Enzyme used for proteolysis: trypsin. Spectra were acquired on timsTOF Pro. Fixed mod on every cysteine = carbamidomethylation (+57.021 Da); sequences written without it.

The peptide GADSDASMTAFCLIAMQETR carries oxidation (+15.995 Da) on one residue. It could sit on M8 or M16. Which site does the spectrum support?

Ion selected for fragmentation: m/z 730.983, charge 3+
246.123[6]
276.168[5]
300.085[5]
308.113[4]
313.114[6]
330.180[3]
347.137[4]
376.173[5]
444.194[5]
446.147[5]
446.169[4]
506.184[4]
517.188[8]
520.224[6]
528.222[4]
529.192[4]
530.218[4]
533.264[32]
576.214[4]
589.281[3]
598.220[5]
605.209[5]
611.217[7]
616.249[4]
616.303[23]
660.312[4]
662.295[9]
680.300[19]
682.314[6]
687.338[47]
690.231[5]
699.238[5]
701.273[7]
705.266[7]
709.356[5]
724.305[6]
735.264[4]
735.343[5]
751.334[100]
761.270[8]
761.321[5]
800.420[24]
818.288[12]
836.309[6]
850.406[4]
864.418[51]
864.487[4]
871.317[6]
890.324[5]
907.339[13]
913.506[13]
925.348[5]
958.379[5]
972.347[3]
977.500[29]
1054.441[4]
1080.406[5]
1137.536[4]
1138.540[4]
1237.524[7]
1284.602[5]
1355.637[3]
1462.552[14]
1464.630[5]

Localization to M16 is in line with y6 at 751.334, y7 at 864.418 and y8 at 977.500; localization to M8 is not. It sits on M16: GADSDASMTAFCLIAM(ox)QETR.

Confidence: 99%
Fragment matches:
| m/z | ion |
|---|---|
| 276.168 | y2 |
| 313.114 | b4-H2O |
| 347.137 | int. AM(ox)Q |
| 376.173 | y6^2+ |
| 446.147 | b5 |
| 517.188 | b6 |
| 533.264 | y4 |
| 616.303 | y5-CH4SO |
| 662.295 | y5-H2O |
| 680.300 | y5 |
| 687.338 | y6-CH4SO |
| 735.264 | b8 |
| 751.334 | y6 |
| 800.420 | y7-CH4SO |
| 818.288 | b9-H2O |
| 836.309 | b9 |
| 864.418 | y7 |
| 907.339 | b10 |
| 913.506 | y8-CH4SO |
| 977.500 | y8 |
| 1137.536 | y9 |
| 1138.540 | y9 isotope |
| 1284.602 | y10 |
| 1355.637 | y11 |